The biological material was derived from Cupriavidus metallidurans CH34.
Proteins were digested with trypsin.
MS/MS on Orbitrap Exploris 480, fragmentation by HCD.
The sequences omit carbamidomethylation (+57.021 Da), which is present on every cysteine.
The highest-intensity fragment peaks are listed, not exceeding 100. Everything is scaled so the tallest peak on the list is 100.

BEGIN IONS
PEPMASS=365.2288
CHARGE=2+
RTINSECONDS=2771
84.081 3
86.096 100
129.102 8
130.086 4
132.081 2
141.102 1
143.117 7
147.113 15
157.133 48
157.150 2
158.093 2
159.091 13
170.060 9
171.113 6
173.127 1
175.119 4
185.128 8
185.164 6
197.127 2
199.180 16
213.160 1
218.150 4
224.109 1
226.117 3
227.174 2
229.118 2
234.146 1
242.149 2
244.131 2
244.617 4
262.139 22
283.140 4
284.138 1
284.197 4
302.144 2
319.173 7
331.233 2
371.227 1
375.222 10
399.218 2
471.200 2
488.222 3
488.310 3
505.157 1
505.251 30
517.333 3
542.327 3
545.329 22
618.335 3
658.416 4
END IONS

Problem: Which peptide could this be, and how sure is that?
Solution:
  ALGLIDK - 99%

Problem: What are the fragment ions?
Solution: 147.113 is y1 +K, 262.139 is y2 +D, 375.222 is y3 +I, 488.310 is y4 +L, 545.329 is y5 +G, 658.416 is y6 +L, 185.128 is b2 +AL, 242.149 is b3 +G, 129.102 is y1-H2O, 130.086 is y1-NH3, 244.131 is y2-H2O, 157.133 is a2, 143.117 is internal LG-CO, 171.113 is internal LG, 199.180 is internal LI-CO, 227.174 is internal LI, 229.118 is internal ID, 284.197 is internal LGL, 84.081 is K-NH3 immonium, 86.096 is L/I immonium

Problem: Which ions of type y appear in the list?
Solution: y1, y2, y3, y4, y5 and y6.

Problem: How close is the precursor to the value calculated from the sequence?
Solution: Since the calculated m/z is 365.2289, the error works out to -0.3 ppm.

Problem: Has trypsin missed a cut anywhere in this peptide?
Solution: The peptide contains none.